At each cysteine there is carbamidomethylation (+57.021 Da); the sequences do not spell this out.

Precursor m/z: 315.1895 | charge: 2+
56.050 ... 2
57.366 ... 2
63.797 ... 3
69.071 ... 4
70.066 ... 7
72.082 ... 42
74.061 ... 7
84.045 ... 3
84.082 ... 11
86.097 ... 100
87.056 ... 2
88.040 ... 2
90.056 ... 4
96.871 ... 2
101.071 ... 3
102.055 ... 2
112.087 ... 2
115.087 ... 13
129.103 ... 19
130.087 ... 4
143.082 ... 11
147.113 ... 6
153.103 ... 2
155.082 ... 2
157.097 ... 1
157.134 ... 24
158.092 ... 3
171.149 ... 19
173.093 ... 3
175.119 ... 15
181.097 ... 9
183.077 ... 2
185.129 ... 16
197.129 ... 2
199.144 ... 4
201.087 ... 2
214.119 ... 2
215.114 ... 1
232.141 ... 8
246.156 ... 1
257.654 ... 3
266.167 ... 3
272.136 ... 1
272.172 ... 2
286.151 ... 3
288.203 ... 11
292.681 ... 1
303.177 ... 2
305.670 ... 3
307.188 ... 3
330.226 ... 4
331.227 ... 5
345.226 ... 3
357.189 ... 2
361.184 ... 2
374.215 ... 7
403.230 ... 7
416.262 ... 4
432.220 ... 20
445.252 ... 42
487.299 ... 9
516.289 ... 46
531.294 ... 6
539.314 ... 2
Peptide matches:
1) AAAAVAR [secure, 99%]
PTMs: none; Elemental formula: C26H48N10O8; Calculated mass: 628.3657 Da; Mass error: -1.9 ppm; Explained intensity: 19%; Bond coverage: 5 of 6; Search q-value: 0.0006; Observed mass: 628.364 Da
Fragment assignments:
- 72.082: Imm-V
- 112.087: Imm-R-NH3
- 115.087: a2
- 143.082: b2
- 158.092: y1-NH3
- 175.119: y1
- 214.119: b3
- 246.156: y2
- 345.226: y3
- 416.262: y4
- 487.299: y5

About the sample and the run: Recorded for this sample: organism: Synechococcus; treatment: cyanophage infection. The digesting enzyme was trypsin. The measurements used Q Exactive as the mass spectrometer and HCD for fragmentation.